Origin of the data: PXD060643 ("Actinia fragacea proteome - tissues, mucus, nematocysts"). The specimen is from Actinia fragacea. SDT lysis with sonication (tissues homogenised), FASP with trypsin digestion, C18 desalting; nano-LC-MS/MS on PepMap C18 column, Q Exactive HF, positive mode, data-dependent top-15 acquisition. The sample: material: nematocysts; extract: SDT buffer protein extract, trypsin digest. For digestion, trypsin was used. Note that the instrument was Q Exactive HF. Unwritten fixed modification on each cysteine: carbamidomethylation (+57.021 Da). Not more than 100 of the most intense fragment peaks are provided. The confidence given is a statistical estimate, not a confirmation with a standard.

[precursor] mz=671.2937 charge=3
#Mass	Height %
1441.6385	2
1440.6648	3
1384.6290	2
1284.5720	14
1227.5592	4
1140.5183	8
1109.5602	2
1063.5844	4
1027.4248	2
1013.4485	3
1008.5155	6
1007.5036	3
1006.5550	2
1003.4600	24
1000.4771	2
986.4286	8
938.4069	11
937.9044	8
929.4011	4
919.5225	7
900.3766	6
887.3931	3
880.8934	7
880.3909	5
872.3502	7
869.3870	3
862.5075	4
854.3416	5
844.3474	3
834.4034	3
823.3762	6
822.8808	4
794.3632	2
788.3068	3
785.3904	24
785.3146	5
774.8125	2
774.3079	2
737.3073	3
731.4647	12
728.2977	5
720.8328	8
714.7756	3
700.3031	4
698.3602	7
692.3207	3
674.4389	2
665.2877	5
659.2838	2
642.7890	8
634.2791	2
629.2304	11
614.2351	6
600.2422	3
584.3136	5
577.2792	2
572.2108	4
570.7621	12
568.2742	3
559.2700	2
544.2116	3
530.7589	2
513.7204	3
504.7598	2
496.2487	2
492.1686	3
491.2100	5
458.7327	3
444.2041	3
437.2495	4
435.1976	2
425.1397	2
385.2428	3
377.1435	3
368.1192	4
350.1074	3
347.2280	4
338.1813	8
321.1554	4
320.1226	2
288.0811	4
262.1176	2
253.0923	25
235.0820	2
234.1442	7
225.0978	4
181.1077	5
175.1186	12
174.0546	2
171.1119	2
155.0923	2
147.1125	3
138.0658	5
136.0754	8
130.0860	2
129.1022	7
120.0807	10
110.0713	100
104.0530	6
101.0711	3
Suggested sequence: HDDGFGVGSHW[Dioxidation]SNFVYR (probable, 90%)
Mass error: -0.8 ppm
Backbone bonds with an ion: 16 of 16
Neutral mass: 2010.859 Da
Order not shown by the fragments: none
What each peak is:
immonium H: 110.0713
immonium F: 120.0807
immonium Y: 136.0754
y1: 175.1186
a2: 225.0978
b2-H2O: 235.0820
b2: 253.0923
int(NF): 262.1176
int(DDG): 288.0811
int(DGF): 320.1226
y2-NH3: 321.1554
y2: 338.1813
b3-H2O: 350.1074
b3: 368.1192
int(DGFG): 377.1435
b4: 425.1397
y3: 437.2495
a5: 544.2116
y8 2+: 570.7621
b5: 572.2108
y4: 584.3136
b6: 629.2304
y10-NH3 2+: 634.2791
y10 2+: 642.7890
precursor-H2O 3+: 665.2877
y11 2+: 692.3207
y5: 698.3602
a7: 700.3031
b13 2+: 714.7756
y12 2+: 720.8328
b7: 728.2977
b8: 785.3146
y6: 785.3904
b14 2+: 788.3068
y13 2+: 794.3632
y14 2+: 822.8808
y14 2+ 13C: 823.3762
b9-H2O: 854.3416
b9: 872.3502
y15 2+: 880.3909
y15 2+ 13C: 880.8934
y16 2+: 937.9044
y16 2+ 13C: 938.4069
y7-NH3: 986.4286
y7: 1003.4600
y8: 1140.5183
y9: 1227.5592
y10: 1284.5720
y12: 1440.6648